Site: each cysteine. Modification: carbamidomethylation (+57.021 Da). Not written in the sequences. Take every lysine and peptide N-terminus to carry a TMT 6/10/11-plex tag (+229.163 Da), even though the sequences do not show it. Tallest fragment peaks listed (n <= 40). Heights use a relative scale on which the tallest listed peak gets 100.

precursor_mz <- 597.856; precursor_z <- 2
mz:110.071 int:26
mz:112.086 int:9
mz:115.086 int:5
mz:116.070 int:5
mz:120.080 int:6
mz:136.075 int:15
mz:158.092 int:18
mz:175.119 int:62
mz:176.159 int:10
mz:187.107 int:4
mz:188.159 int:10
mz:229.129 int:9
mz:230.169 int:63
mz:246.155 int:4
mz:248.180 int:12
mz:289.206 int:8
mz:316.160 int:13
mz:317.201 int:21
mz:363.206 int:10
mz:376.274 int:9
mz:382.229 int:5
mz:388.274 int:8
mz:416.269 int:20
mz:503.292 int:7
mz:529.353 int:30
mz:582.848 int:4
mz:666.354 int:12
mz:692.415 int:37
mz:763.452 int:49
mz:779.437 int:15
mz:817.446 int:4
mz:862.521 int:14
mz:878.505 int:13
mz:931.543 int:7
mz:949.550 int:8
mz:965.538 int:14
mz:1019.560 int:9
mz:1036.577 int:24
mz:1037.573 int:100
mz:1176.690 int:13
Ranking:
1) SVLYAVSAR | 99%
Mods: only the fixed ones | Elemental formula: C51[13C]4H92N13[15N]O15 | Calculated monoisotopic mass: 1193.6971 Da | Cleavages seen: 8 of 8 | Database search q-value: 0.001 | Protein's organism: Nematostella vectensis | Neutral mass: 1193.697 Da | Specificity: one end was not made by the enzyme | Residues whose order the peaks leave open: none
Explained peaks: immonium R-NH3 at 112.086, immonium Y at 136.075, y(1)-NH3 at 158.092, y(1) at 175.119, VS internal at 187.107, y(2)-NH3 at 229.129, intact tag at 230.169, y(2) at 246.155, a(1) at 289.206, y(3)-NH3 at 316.160, b(1) at 317.201, a(2) at 388.274, b(2) at 416.269, y(5) at 503.292, b(3) at 529.353, y(6) at 666.354, b(4) at 692.415, b(5) at 763.452, y(7) at 779.437, b(6) at 862.521, y(8) at 878.505, b(7)-H2O at 931.543, b(7) at 949.550

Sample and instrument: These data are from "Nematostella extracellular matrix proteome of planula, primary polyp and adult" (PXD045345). The origin of the sample is Nematostella vectensis. Recorded for this sample: material: decellularized mesoglea (extracellular matrix). Enzymatic digestion was performed using trypsin. Note that the instrument was Q Exactive.